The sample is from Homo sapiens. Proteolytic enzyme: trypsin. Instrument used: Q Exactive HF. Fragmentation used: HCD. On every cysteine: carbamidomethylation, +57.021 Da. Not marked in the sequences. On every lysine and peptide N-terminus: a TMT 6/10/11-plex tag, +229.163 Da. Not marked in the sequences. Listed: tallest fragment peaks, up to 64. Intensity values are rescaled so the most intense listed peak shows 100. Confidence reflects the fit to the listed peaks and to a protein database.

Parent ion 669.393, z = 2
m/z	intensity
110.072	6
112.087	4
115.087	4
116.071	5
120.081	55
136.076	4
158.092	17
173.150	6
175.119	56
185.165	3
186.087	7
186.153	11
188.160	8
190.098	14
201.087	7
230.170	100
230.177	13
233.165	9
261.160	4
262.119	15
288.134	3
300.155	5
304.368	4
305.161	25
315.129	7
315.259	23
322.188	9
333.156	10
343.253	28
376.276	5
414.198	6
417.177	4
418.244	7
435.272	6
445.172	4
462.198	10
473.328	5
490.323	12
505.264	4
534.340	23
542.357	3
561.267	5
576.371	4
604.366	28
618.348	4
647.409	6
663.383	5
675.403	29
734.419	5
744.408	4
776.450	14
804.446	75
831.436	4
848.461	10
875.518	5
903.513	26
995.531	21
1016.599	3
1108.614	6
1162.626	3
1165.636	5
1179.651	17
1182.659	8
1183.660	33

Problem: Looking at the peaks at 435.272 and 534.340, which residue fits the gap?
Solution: The gap comes to 99.068. The residue that fits is valine (V), residue mass 99.068.

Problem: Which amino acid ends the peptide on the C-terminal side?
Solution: R, that is, arginine.

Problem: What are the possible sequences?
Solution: IFNAEVLFR (confidence 99%)

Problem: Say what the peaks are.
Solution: imm. R-NH3 (112.09), imm. F (120.08), y1-NH3+ (158.09), y1+ (175.12), int(NA) (186.09), int(AE) (201.09), cleaved tag (230.17), int(LF-CO) (233.17), int(LF) (261.16), int(FN) (262.12), int(AEV) (300.16), y2-NH3+ (305.16), int(NAE) (315.13), a1+ (315.26), y2+ (322.19), int(FNA) (333.16), b1+ (343.25), int(NAEV) (414.20), y3-NH3+ (418.24), y3+ (435.27), int(FNAE) (462.20), b2+ (490.32), y4+ (534.34), a3+ (576.37), b3+ (604.37), a4+ (647.41), y5+ (663.38), b4+ (675.40), y6+ (734.42), a5+ (776.45), b5+ (804.45), y7-NH3+ (831.44), y7+ (848.46), a6+ (875.52), b6+ (903.51), y8+ (995.53), b7+ (1016.60)

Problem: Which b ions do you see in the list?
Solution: b1, b2, b3, b4, b5, b6 and b7.

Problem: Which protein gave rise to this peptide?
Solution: Developmentally-regulated GTP-binding protein 2 (DRG2, P55039), residues 212 to 220.

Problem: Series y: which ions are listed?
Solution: y1, y2, y3, y4, y5, y6, y7 and y8.